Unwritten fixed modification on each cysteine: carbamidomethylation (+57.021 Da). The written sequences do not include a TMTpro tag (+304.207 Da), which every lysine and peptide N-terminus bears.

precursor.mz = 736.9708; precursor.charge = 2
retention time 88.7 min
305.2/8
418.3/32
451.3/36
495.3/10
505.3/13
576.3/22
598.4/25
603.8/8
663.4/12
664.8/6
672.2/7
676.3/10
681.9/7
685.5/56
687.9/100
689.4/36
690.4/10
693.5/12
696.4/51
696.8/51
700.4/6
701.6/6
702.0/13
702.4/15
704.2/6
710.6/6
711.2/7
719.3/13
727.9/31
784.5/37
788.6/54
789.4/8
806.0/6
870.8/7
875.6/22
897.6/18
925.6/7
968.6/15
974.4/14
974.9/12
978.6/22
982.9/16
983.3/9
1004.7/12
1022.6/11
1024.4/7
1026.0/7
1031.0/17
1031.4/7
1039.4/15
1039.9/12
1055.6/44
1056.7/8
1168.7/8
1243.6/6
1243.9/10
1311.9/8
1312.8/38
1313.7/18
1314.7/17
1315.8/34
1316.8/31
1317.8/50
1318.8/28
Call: LSALVSFK, 0.99
Modified residues: only the fixed ones
Monoisotopic mass: 1471.9259 Da
Precursor error: +0.7 ppm
Protein: NACHT domain-containing protein (KY5_7611, A0A291QLQ7)
Precursor neutral mass: 1471.927 Da
Annotated peaks:
418.3: b1
451.3: y1
505.3: b2
576.3: b3
598.4: y2
685.5: y3
689.4: b4
690.4: b4 iso1
727.9: precursor-H2O 2+
784.5: y4
788.6: b5
789.4: b5 iso1
875.6: b6
897.6: y5
968.6: y6
1004.7: b7-H2O
1022.6: b7
1055.6: y7
1056.7: y7 iso1

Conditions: The biological source of the sample is Streptomyces formicae. enzyme=trypsin. Instrument: Orbitrap Eclipse (fragmentation by CID). Expect fragment mass errors of up to 0.5 m/z.